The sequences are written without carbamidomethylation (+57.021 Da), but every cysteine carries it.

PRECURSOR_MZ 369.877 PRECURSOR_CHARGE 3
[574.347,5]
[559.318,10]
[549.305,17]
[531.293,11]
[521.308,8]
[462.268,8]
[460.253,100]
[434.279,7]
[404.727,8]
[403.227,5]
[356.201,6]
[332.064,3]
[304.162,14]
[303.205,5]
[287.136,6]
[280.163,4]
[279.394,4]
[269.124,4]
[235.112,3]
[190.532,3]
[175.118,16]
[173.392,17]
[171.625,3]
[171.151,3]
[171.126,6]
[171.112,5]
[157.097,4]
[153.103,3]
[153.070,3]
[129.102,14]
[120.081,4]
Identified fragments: y(1) 175.12; y(2) 304.16; y(3) 403.23; y(4) 460.25; y(5) 559.32; y(5) 2+ 280.16; b(4) 462.27; b(5) 549.31; y(2)-NH3 287.14; b(5)-H2O 531.29; a(5) 521.31; int(VG-CO) 129.10; int(VG) 157.10; F immonium 120.08
Putative peptide: KVSFSVGVER
Estimated probability: 0.99
Formula: C49H82N14O15; Monoisotopic mass: 1106.6084 Da; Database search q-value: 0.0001; Organism: Ferrimicrobium acidiphilum; Observed mass: 1106.609 Da; Order taken from the database: K1-F4

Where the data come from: The biological material was derived from Ferrimicrobium acidiphilum DSM 19497. Sample details: run type: fraction series; strain: DSM 19497; material: cells; fraction: basic reverse phase fraction 10. Protease: trypsin. MS2 spectra: HCD, acquired on Orbitrap Fusion.